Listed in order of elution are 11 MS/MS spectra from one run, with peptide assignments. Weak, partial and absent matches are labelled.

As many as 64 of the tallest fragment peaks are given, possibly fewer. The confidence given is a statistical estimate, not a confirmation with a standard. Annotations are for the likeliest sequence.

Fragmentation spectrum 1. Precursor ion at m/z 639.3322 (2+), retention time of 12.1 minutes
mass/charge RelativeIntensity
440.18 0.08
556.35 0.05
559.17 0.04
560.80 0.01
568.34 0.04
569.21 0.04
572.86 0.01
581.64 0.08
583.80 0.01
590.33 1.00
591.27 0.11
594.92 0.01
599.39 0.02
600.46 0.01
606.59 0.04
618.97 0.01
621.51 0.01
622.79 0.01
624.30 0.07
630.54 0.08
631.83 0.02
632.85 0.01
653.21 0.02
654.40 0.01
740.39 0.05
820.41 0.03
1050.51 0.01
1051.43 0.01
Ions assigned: {"y4": 440.18, "y6": 624.30, "b3-H3PO4": 556.35, "b5-H3PO4": 740.39, "b5-H2O": 820.41, "prec-H3PO4^2+": 590.33, "prec-H2O^2+": 630.54}
Likeliest peptide: [TMT6plex]-RTS[Phospho]PSPPAR (confidence 80%); [TMT6plex]-RT[Phospho]SPSPPAR (confidence 5%)

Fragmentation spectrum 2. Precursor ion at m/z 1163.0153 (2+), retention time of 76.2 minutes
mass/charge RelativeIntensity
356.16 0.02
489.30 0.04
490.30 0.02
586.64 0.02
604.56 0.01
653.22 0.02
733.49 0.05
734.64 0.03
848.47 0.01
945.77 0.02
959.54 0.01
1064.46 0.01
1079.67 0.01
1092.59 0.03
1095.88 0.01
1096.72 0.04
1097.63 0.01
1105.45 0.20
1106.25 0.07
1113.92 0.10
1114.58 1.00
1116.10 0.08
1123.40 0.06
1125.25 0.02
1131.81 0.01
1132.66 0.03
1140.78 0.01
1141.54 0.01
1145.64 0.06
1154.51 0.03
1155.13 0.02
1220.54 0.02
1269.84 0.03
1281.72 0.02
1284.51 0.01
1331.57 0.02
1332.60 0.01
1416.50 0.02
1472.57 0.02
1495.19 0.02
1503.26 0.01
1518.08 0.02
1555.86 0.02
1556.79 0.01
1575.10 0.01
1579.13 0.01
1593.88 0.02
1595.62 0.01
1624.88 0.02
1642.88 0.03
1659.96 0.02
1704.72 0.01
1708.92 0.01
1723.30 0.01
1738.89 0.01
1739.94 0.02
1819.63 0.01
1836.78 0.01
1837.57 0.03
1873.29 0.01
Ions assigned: {"y2": 489.30, "y4": 733.49, "b2-H3PO4": 356.16, "b10-NH3": 1331.57, "prec-H3PO4^2+": 1113.92, "y4 M+1": 734.64, "b10-NH3 M+1": 1332.60}
Likeliest peptide: [TMT6plex]-GS[Phospho]TESC[Carbamidomethyl]NTTTEDEDLK[TMT6plex] (confidence 50%); [TMT6plex]-GSTESC[Carbamidomethyl]NTTT[Phospho]EDEDLK[TMT6plex] (confidence 10%); [TMT6plex]-GST[Phospho]ESC[Carbamidomethyl]NTTTEDEDLK[TMT6plex] (confidence 10%); [TMT6plex]-GSTES[Phospho]C[Carbamidomethyl]NTTTEDEDLK[TMT6plex] (confidence 10%); none of these (confidence 20%)

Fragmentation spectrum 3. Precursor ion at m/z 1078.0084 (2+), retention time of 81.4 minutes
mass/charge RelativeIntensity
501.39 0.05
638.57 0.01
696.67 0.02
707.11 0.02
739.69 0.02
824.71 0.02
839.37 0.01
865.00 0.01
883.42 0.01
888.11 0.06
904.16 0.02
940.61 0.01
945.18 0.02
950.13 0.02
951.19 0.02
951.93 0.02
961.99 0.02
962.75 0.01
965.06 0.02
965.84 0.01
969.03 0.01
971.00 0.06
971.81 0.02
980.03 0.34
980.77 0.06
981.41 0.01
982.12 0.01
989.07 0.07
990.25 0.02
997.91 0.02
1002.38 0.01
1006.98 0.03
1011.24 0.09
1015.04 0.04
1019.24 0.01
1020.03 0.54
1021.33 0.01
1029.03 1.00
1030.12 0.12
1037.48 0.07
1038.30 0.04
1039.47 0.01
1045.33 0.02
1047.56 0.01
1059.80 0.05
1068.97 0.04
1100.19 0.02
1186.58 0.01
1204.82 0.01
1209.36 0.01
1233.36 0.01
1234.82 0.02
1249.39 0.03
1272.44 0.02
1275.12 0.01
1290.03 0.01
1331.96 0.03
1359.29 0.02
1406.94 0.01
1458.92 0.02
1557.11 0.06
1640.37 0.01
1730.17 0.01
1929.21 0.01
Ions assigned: {"y8": 1037.48, "y12-H3PO4": 1458.92, "b3-H3PO4": 501.39, "prec-H3PO4^2+": 1029.03, "prec-H2O^2+": 1068.97, "y8 M+1": 1038.30}
Likeliest peptide: [TMT6plex]-TST[Phospho]PVRS[Phospho]PGGSTMMK[TMT6plex] (confidence 60%); [TMT6plex]-TS[Phospho]TPVRS[Phospho]PGGSTMMK[TMT6plex] (confidence 15%); [TMT6plex]-T[Phospho]STPVRS[Phospho]PGGSTMMK[TMT6plex] (confidence 15%)

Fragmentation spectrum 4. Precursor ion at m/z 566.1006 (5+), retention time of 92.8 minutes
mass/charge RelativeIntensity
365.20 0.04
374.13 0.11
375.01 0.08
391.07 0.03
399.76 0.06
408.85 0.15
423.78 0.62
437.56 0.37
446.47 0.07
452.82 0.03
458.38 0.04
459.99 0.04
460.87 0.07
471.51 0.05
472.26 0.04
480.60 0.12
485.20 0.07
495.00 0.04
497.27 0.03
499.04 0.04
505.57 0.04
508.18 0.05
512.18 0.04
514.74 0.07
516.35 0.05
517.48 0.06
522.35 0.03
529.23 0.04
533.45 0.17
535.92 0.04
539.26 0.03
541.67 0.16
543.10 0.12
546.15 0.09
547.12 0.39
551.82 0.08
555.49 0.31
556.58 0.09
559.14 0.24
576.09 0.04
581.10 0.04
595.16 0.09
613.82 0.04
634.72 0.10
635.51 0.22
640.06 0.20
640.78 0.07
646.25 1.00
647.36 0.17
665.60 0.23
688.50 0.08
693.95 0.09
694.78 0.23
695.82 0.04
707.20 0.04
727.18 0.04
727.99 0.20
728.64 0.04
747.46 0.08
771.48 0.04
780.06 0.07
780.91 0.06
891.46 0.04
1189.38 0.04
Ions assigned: {"y7^2+": 595.16, "y11^2+": 780.06, "y16^3+": 693.95, "b4": 646.25, "b5": 747.46, "b5^2+": 374.13, "b7": 891.46, "b3-H2O": 529.23, "b10^2+ or b11-H3PO4^2+": 634.72}
Likeliest peptide: [TMT6plex]-TESVTSGPLS[Phospho]PEGSPSK[TMT6plex]SPSK[TMT6plex] (confidence 50%); [TMT6plex]-TESVTSGPLSPEGSPSK[TMT6plex]SPS[Phospho]K[TMT6plex] (confidence 15%); [TMT6plex]-TESVTSGPLSPEGSPSK[TMT6plex]S[Phospho]PSK[TMT6plex] (confidence 10%); [TMT6plex]-TESVTSGPLSPEGS[Phospho]PSK[TMT6plex]SPSK[TMT6plex] (confidence 10%)

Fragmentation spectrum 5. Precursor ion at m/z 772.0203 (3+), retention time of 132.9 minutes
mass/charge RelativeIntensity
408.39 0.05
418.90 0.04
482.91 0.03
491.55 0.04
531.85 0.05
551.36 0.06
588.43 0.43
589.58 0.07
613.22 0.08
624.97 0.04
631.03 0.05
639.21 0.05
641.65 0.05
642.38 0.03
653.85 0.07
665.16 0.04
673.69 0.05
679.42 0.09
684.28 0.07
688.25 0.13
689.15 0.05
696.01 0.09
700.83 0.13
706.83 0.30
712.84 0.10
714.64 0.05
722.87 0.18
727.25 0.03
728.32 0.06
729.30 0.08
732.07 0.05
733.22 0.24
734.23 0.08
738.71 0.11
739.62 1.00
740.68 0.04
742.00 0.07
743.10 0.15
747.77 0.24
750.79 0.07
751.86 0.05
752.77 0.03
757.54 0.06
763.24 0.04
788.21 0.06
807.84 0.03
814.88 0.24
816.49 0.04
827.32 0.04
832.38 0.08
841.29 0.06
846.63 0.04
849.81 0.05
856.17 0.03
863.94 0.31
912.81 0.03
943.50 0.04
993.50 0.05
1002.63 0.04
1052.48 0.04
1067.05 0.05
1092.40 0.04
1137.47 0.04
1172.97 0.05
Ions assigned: {"y5": 588.43, "y9": 1137.47, "y11^2+": 696.01, "b10^2+": 653.85, "b13^2+": 863.94, "b5-H3PO4": 642.38, "b11-H3PO4^2+": 688.25, "b13-H3PO4^2+": 814.88, "prec-H3PO4^3+": 739.62, "y5 M+1": 589.58}
Likeliest peptide: [TMT6plex]-SGQAS[Phospho]PSRPES[Phospho]PRPPFDL (confidence 75%); [TMT6plex]-S[Phospho]GQASPSRPES[Phospho]PRPPFDL (confidence 20%)

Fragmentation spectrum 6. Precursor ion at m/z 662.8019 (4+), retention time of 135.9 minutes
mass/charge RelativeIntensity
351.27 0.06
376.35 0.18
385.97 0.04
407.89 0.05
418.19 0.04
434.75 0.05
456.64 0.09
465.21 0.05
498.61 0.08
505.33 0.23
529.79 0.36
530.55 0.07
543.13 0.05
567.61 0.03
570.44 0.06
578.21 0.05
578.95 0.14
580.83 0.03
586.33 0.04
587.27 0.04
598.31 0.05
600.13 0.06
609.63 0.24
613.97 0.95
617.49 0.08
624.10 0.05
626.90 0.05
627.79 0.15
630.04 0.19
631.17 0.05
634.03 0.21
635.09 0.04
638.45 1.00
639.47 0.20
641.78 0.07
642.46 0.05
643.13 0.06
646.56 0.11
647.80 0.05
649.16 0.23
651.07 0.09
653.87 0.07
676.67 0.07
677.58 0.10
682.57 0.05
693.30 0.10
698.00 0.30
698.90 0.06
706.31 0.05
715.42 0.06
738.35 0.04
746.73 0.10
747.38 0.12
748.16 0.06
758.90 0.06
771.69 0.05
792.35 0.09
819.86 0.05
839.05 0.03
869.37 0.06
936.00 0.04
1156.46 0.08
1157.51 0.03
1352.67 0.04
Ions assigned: {"y1": 376.35, "y2": 505.33, "y4^2+": 351.27, "y5^2+": 434.75, "y11^2+": 746.73, "b6^2+": 456.64, "b8": 1156.46, "b10": 1352.67, "y3-H2O": 586.33, "y5-H3PO4^2+": 385.97, "y11-H3PO4^2+": 698.00, "y13-H3PO4^2+": 819.86, "b4-H3PO4": 570.44, "b8-H3PO4^2+": 529.79, "y9^2+ or y10-H3PO4^2+": 649.16, "prec-H3PO4^4+": 638.45, "b8 M+1": 1157.51}
Likeliest peptide: [TMT6plex]-ASLS[Phospho]PM[Oxidation]DEPVPDSES[Phospho]PVEK[TMT6plex] (confidence 75%); [TMT6plex]-AS[Phospho]LSPM[Oxidation]DEPVPDSES[Phospho]PVEK[TMT6plex] (confidence 20%)

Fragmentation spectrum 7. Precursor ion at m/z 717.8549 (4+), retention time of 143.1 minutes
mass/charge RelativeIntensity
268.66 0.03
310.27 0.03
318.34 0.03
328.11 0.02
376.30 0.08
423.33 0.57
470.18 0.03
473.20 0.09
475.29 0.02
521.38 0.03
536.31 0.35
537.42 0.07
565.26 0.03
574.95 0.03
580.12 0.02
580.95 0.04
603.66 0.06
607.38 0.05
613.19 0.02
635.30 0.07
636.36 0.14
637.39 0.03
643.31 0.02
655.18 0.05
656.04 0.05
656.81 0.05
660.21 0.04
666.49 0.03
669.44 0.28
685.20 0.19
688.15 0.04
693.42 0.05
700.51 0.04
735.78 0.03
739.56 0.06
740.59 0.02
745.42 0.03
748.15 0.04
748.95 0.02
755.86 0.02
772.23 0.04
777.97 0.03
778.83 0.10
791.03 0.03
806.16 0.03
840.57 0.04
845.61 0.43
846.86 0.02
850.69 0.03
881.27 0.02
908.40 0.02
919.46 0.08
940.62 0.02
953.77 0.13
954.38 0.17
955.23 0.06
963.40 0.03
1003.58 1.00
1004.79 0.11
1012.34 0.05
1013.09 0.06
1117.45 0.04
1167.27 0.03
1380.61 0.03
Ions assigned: {"y1": 376.30, "y2": 536.31, "y3": 635.30, "y5": 845.61, "y5^2+": 423.33, "b2": 700.51, "b11^2+": 919.46, "b16^2+": 1167.27, "b7-H3PO4^2+": 607.38, "b13-H2O^2+": 1003.58, "b4^2+ or y6^2+": 473.20, "b12-H2O^2+ or y14-H2O^2+": 953.77, "y2 M+1": 537.42}
Likeliest peptide: [TMT6plex]-LK[TMT6plex]EDS[Phospho]EAES[Phospho]TESVPLVC[Carbamidomethyl]K[TMT6plex] (confidence 75%); [TMT6plex]-LK[TMT6plex]EDS[Phospho]EAEST[Phospho]ESVPLVC[Carbamidomethyl]K[TMT6plex] (confidence 20%)

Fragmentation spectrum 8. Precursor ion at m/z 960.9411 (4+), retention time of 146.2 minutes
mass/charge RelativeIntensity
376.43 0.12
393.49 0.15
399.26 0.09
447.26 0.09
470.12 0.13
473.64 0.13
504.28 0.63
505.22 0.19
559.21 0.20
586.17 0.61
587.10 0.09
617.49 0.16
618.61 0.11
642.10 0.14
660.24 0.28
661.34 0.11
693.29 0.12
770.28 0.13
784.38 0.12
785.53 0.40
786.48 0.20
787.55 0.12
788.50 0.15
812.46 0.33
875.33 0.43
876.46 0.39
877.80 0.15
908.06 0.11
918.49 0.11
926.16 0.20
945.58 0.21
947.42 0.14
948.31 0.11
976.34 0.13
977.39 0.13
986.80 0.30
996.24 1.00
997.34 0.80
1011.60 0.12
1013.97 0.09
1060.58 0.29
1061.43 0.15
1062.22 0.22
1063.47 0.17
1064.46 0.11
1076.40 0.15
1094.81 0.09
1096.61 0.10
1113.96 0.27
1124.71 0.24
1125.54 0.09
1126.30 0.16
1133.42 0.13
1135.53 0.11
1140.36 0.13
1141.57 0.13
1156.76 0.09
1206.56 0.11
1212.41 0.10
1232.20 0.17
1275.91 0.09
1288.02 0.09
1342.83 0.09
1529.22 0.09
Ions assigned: {"y2": 447.26, "y3": 504.28, "y4": 617.49, "y6": 785.53, "y6^2+": 393.49, "y7": 945.58, "y10^2+": 586.17, "y20^2+": 996.24, "y21^2+": 1060.58, "y23^2+": 1124.71, "b6": 559.21, "b7": 660.24, "b9": 875.33, "b20^2+": 926.16, "y21-H3PO4^2+": 1011.60, "b5-H2O": 470.12, "b8-H2O": 770.28, "y19^2+ or y20-H3PO4^2+": 947.42, "y3 M+1": 505.22, "b7 M+1": 661.34, "y6 M+1": 786.48}
Likeliest peptide: [Acetyl]-AESSAATQSPSVSSSSSGAEPSALGGGGGS[Phospho]PGAC[Carbamidomethyl]PALGAK[TMT6plex] (confidence 60%); [Acetyl]-AESSAATQSPSVSSSSSGAEPS[Phospho]ALGGGGGSPGAC[Carbamidomethyl]PALGAK[TMT6plex] (confidence 25%); none of these (confidence 15%)

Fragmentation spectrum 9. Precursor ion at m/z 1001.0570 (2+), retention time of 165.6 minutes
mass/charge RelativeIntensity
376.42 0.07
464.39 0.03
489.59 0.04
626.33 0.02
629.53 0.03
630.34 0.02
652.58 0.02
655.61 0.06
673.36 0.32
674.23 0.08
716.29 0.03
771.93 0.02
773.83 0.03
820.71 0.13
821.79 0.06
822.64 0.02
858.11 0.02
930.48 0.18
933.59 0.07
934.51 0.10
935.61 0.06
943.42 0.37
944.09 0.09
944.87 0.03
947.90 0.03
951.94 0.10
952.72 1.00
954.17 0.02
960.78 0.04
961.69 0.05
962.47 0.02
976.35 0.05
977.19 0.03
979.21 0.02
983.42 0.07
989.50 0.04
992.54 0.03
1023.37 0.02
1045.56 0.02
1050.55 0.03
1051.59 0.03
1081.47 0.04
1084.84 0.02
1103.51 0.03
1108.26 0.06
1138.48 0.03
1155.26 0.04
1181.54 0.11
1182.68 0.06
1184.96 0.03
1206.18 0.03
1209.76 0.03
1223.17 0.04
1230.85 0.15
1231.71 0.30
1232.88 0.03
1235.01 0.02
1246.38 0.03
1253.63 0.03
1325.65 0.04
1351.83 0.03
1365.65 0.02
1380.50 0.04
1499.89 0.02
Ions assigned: {"y1": 376.42, "y2": 489.59, "y3": 652.58, "y5": 820.71, "y6": 933.59, "y9": 1230.85, "b9": 1181.54, "b5-H3PO4": 673.36, "b8-H2O": 1050.55, "prec-H3PO4^2+": 951.94, "b5-H3PO4 M+1": 674.23, "y5 M+1": 821.79, "b9 M+1": 1182.68}
Likeliest peptide: [TMT6plex]-SVSTS[Phospho]PSILPAYLK[TMT6plex] (confidence 55%); [TMT6plex]-SVS[Phospho]TSPSILPAYLK[TMT6plex] (confidence 10%); [TMT6plex]-S[Phospho]VSTSPSILPAYLK[TMT6plex] (confidence 10%); [TMT6plex]-SVST[Phospho]SPSILPAYLK[TMT6plex] (confidence 5%); none of these (confidence 20%)

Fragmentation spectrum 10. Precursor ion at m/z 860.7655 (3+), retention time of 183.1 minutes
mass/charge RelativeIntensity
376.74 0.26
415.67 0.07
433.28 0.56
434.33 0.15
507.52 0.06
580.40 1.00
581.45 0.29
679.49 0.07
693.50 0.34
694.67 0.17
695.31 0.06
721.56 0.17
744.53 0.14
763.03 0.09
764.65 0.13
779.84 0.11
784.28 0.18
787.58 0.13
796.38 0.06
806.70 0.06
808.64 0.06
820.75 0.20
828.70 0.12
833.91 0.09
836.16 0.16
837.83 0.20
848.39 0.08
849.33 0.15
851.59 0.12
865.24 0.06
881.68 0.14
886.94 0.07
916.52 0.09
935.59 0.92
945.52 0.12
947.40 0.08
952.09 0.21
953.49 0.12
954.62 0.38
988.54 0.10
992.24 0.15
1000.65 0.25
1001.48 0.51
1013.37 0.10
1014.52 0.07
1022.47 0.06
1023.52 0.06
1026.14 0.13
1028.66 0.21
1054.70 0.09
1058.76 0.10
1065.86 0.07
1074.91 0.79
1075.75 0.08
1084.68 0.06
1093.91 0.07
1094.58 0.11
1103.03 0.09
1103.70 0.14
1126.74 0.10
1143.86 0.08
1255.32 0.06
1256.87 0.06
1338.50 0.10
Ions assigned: {"y2": 433.28, "y3": 580.40, "y4": 693.50, "y5": 764.65, "y6": 851.59, "y14^2+": 849.33, "b7": 1013.37, "b8": 1126.74, "b12^2+": 779.84, "b18^2+": 1074.91, "b19^2+": 1103.03, "b8-H3PO4": 1028.66, "b17-H3PO4^2+": 952.09, "b17-H2O^2+": 992.24, "b16-H2O^2+ or y7-NH3": 935.59, "y2 M+1": 434.33, "y3 M+1": 581.45, "y4 M+1": 694.67, "b7 M+1": 1014.52}
Likeliest peptide: [TMT6plex]-ATLS[Phospho]DSEIETNSATSAIFGK[TMT6plex] (confidence 50%); [TMT6plex]-ATLSDS[Phospho]EIETNSATSAIFGK[TMT6plex] (confidence 25%); [TMT6plex]-AT[Phospho]LSDSEIETNSATSAIFGK[TMT6plex] (confidence 20%)

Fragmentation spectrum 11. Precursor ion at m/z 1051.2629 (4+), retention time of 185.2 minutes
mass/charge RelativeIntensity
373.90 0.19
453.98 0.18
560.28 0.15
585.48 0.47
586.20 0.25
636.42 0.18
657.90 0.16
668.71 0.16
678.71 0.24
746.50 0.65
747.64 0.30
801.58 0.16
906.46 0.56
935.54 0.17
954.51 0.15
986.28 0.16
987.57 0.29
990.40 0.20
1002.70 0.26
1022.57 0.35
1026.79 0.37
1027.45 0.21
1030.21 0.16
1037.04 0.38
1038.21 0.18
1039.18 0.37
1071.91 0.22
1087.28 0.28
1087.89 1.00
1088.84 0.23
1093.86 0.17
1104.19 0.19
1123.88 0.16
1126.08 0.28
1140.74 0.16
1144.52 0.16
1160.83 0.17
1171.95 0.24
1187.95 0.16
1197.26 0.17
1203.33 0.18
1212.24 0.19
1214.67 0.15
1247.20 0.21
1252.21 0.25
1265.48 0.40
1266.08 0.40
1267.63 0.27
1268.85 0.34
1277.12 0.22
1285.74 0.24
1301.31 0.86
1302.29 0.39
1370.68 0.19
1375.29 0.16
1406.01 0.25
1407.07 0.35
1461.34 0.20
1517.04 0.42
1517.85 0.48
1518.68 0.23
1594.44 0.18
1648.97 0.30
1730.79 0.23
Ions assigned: {"y4": 746.50, "y4^2+": 373.90, "y5": 906.46, "y5^2+": 453.98, "y12^2+": 801.58, "b21^2+": 1265.48, "b22^2+": 1301.31, "b29^2+": 1648.97, "b16-H3PO4^2+": 954.51, "b22-H3PO4^2+": 1252.21, "b25-H3PO4^2+ or b24^2+": 1406.01, "prec-H3PO4^4+": 1026.79, "y4 M+1": 747.64}
Likeliest peptide: [TMT6plex]-SPSVS[Phospho]PDRGSTPTS[Phospho]PYSVPQIAPLPSSTLC[Carbamidomethyl]PIC[Carbamidomethyl]K[TMT6plex] (confidence 10%); [TMT6plex]-SPSVS[Phospho]PDRGST[Phospho]PTSPYSVPQIAPLPSSTLC[Carbamidomethyl]PIC[Carbamidomethyl]K[TMT6plex] (confidence 5%); [TMT6plex]-S[Phospho]PSVS[Phospho]PDRGSTPTSPYSVPQIAPLPSSTLC[Carbamidomethyl]PIC[Carbamidomethyl]K[TMT6plex] (confidence 5%); [TMT6plex]-S[Phospho]PSVSPDRGSTPTS[Phospho]PYSVPQIAPLPSSTLC[Carbamidomethyl]PIC[Carbamidomethyl]K[TMT6plex] (confidence 5%); none of these (confidence 75%)

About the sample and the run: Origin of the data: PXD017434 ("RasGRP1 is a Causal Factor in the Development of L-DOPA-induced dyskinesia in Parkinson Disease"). The sample was taken from Mus musculus. The study asks how striatal RasGRP1 contributes to L-DOPA-induced dyskinesia in a 6-hydroxydopamine lesioned mouse model of Parkinson disease. Striatum from wild type and RasGRP1 knockout mice treated with L-DOPA was analysed by TMT-labelled phosphoproteomics, with both genotypes multiplexed in each plex. Sample details: material: striatum; treatment: L-DOPA; extract: phosphopeptide enrichment (Fe-NTA). The digestion used trypsin. Instrument: Orbitrap Fusion; fragmentation: CID. Fragment m/z values are accurate only to about 0.5.